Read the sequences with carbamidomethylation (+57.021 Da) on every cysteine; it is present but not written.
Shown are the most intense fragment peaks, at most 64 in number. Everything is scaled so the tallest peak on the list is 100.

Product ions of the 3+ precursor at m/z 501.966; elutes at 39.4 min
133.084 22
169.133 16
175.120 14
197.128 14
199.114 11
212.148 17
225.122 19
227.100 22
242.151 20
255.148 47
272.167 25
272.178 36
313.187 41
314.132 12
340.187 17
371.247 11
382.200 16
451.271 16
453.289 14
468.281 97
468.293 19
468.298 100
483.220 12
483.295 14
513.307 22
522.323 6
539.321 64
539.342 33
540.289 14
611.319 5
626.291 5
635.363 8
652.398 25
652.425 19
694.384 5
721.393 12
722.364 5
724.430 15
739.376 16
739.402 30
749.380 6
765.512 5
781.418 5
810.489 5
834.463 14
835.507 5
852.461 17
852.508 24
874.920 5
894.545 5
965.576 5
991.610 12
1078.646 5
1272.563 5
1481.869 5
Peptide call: LQALSPELLAPVPR
Reliability: 0.99
Theoretical neutral mass: 1502.8821 Da | Bond coverage: 12 of 13 | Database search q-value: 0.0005 | Protein: Leucine-rich HEV glycoprotein (Lrg1, Q91XL1) | Protein positions: 97-110 | Organism: Mus musculus | Observed mass: 1502.876 Da
Peak assignments: y(5) 539.321, y(2)-NH3 255.148, b(3) 313.187, b(7) 739.402, y(2) 272.167, b(5) 513.307, b(2) 242.151, b(2)-NH3 225.122, y(4) 468.293, y(6) 652.425, PEL internal 340.187, y(4)-NH3 451.271, y(1) 175.120, b(8)-H2O 834.463, y(9) 991.610, b(7)-H2O 721.393, y(3) 371.247, b(7)-NH3 722.364, y(7) 765.512, y(8) 894.545, b(9) 965.576, y(10) 1078.646

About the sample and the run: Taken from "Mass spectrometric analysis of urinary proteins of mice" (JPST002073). The sample is from Mus musculus. Sample conditions: material: urine. Cleavage enzyme: trypsin. Run on TripleTOF 5600.